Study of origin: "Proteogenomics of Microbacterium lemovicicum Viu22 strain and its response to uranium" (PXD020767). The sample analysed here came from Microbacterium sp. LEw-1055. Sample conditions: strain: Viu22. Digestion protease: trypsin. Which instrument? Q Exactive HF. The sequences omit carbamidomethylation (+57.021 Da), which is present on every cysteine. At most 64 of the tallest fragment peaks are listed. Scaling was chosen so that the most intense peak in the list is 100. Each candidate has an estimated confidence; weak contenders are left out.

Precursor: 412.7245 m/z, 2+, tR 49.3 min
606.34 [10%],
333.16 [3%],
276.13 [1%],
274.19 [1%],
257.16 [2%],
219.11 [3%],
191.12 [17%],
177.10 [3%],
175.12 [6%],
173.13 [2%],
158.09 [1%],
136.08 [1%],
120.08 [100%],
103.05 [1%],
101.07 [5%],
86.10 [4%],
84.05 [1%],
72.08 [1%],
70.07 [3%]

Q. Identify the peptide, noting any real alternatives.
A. FAGFQVR
How sure: confident, 98%

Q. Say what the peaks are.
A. 72.08 Imm-V | 84.05 Imm-Q-NH3 | 101.07 Imm-Q | 120.08 Imm-F | 158.09 y1-NH3+ | 175.12 y1+ | 191.12 a2+ | 219.11 b2+ | 257.16 y2-NH3+ | 274.19 y2+ | 276.13 b3+ | 333.16 internal GFQ | 606.34 y5+

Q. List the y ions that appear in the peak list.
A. y1, y2 and y5.

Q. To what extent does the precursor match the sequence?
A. theoretical_mz=412.7243; error=+0.5 ppm.

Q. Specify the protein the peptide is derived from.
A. Transcriptional regulator (NS220_17450, A0A147FBV9, Microbacterium testaceum), residues 25 to 31; the same sequence is also encoded elsewhere (other genes: 2).

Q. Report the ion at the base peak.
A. The ion observed at m/z 120.08 is Imm-F. It represents the immonium ion of phenylalanine.